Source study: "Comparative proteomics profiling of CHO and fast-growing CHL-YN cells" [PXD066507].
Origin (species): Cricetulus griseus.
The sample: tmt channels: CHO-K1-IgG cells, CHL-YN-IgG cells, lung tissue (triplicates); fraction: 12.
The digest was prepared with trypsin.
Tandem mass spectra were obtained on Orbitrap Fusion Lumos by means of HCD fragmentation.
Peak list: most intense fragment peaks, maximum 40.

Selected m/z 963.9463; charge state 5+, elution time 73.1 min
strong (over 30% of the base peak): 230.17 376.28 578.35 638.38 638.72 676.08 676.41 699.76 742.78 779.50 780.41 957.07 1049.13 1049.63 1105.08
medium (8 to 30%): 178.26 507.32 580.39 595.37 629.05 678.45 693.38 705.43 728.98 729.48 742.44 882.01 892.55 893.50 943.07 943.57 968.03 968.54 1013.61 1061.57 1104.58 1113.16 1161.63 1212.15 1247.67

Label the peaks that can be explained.
638.72 is b11+++ 13C, 957.07 is b11++, 638.38 is b11+++, 676.41 is b12+++ 13C, 1049.63 is b13++ 13C, 742.78 is b14+++ 13C, 780.41 is y5+, 578.35 is y3+, 1049.13 is b13++, 676.08 is b12+++, 230.17 is cleaved tag, 779.50 is b8++, 699.76 is b13+++, 376.28 is y1+, 1013.61 is b12++, 1113.16 is b14++, 742.44 is b14+++, 968.54 is y24+++, 893.50 is y6+, 507.32 is y2+, 892.55 is b10++, 595.37 is b10+++, 968.03 is y14++, 693.38 is y4+, 729.48 is b7++ 13C, 728.98 is b7++, 882.01 is y12++, 678.45 is b6++, 580.39 is b4++

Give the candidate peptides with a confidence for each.
(tmt)-K(tmt)QSK(tmt)PVTTPEEIAQVATISANGDK(tmt)DIGNIISDAMK(tmt)
Confidence: very strong

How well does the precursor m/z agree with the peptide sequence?
Calculation gives m/z 963.9488, hence an error of -2.6 ppm.